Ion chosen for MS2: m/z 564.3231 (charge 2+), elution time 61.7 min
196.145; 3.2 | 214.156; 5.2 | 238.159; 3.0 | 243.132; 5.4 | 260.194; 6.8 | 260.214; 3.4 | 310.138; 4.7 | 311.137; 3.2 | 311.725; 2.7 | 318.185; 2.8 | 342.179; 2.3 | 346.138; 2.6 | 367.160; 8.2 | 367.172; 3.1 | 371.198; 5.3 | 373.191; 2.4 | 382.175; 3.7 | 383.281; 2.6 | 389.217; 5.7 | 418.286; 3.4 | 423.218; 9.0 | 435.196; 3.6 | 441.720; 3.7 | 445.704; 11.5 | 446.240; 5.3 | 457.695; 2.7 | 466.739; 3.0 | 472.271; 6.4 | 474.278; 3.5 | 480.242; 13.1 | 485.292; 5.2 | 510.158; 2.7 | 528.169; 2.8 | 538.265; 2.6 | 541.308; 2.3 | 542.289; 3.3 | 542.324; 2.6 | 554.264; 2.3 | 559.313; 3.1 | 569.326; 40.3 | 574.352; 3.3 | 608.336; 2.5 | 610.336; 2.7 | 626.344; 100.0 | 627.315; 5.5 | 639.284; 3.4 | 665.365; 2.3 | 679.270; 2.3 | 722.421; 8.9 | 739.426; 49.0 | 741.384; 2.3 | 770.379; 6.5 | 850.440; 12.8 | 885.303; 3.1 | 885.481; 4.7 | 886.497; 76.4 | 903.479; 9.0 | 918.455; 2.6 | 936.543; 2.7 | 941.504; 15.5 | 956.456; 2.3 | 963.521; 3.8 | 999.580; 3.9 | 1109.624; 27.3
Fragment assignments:
260.19  y2
472.27  y4
569.33  y5
626.34  y6
739.43  y7
886.50  y8
999.58  y9
389.22  b3
559.31  b5
608.34  y6-H2O
371.20  b3-H2O
541.31  b5-H2O
542.29  b5-NH3
850.44  b8-H2O
963.52  b9-H2O
214.16  a2
310.14  internal PPD
367.16  internal GPPD
423.22  internal PPDI
Proposed sequence: QIFIGPPDIK [0.99]
Mods: none; Share of listed intensity explained: 62%; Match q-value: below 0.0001; From protein: Mitochondrial inner membrane m-AAA protease component AFG3L2 (AFG3L2, Q2KJI7); Position in protein: 473-482; Residues the ladder does not order: P7-D8, I9-K10

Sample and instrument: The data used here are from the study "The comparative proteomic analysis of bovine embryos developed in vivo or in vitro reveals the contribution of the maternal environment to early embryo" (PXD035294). The sample material stems from Bos taurus. Sample details: material: pool of 4 embryos; time: 4-6 cell stage. Digestion protease: trypsin. The experiment used timsTOF as its mass spectrometer.